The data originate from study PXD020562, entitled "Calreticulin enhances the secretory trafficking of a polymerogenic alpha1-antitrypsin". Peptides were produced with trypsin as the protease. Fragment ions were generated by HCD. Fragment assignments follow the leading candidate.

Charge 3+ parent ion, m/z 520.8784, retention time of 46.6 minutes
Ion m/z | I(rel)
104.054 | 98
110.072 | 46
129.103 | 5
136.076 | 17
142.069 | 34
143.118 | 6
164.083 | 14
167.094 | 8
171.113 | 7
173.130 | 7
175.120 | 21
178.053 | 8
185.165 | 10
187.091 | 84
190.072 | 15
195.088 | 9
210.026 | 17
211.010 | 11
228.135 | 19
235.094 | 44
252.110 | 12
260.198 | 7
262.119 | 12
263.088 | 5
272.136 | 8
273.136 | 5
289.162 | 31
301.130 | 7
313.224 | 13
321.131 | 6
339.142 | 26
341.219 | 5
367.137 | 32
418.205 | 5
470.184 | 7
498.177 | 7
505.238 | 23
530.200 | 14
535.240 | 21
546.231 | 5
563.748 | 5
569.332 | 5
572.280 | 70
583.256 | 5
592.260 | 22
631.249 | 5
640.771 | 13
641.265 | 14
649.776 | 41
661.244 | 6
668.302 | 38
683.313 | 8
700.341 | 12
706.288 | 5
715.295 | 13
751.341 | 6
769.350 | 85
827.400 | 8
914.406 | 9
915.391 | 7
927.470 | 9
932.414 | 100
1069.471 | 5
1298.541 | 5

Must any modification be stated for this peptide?
Yes. To be listed: deamidation on N3.

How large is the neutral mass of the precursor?
Neutral mass: 1559.613 Da; formula: (m/z − 1.00728) × 3.

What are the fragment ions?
{"175.120": "y1", "289.162": "y2", "418.205": "y3", "505.238": "y4", "668.302": "y5", "769.350": "y6", "932.414": "y7", "1069.471": "y8", "535.240": "y8^2+", "563.748": "y9^2+", "592.260": "y10^2+", "1298.541": "y11", "649.776": "y11^2+", "715.295": "y12^2+", "263.088": "b2", "272.136": "y2-17", "751.341": "y6-18", "914.406": "y7-18", "915.391": "y7-17", "583.256": "y10-18^2+", "640.771": "y11-18^2+", "641.265": "y11-17^2+", "706.288": "y12-18^2+", "235.094": "a2", "167.094": "int GH-28", "195.088": "int GH", "252.110": "int GGH", "273.136": "int HY-28", "301.130": "int HY", "367.137": "int N(+0.98)GGH", "104.054": "imm M", "110.072": "imm H", "136.076": "imm Y"}

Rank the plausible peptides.
MMN(+0.98)GGHYTYSENR (0.99)

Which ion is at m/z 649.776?
The peak at m/z 649.776 is the ion y11^2+, which here means the last 11 residues (NGGHYTYSENR), charge 2+.

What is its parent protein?
Parkinson disease protein 7 (PARK7, Q99497), residues 133 to 145.

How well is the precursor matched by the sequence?
Compared with the calculated m/z (520.8784), the error amounts to 0.0 ppm.

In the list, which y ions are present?
y1, y2, y3, y4, y5, y6, y7, y8, y9, y10, y11 and y12.